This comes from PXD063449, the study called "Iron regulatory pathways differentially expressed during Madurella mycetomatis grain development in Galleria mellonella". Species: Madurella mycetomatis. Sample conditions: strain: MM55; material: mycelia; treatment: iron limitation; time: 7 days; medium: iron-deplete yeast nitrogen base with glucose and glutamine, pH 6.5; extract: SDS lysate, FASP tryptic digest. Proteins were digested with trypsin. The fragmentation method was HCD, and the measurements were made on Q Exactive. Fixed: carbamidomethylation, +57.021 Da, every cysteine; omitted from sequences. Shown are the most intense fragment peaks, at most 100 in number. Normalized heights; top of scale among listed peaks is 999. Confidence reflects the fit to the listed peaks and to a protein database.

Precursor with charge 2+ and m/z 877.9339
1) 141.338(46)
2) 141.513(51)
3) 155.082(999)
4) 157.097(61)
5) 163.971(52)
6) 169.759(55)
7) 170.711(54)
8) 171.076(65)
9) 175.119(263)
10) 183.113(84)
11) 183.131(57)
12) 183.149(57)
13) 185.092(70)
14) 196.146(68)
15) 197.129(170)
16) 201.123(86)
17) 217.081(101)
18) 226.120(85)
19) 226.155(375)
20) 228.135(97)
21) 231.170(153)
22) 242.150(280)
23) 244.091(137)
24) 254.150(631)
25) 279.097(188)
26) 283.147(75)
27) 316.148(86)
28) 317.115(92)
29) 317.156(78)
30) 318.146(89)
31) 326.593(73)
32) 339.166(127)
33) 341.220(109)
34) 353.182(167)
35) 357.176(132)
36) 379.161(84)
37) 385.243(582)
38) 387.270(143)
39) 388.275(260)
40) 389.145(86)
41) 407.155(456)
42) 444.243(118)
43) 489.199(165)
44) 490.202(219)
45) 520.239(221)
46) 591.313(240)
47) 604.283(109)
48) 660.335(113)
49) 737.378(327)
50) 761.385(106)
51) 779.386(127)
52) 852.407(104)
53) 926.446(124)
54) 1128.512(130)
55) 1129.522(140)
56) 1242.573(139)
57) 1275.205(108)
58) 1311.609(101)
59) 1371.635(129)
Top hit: KSEVFSTFSDNQPGVL
Est. probability: 99%
Lower-ranked matches: n/a
Modifications: none; Calculated monoisotopic mass: 1753.8523 Da; Cleavages seen: 8 of 15; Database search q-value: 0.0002; Protein match: Heat shock 70 kDa protein (MMYC01_202034, A0A175WDC7); Location: 413-428; Organism: Madurella mycetomatis; Measured neutral mass: 1753.853 Da; Peptide ends: one end was not made by the enzyme
Fragment assignments: {"y2 +VL": 231.170, "y4 +PG": 385.243, "y12": 1311.609, "b4": 444.243, "b5 +F": 591.313, "b7 +ST": 779.386, "b8 +F": 926.446, "b10 +SD": 1128.512, "b11 +N": 1242.573, "b6-H2O": 660.335, "b7-H2O": 761.385, "internal-PGV": 254.150, "internal-SEV": 316.148, "b10 M+1": 1129.522}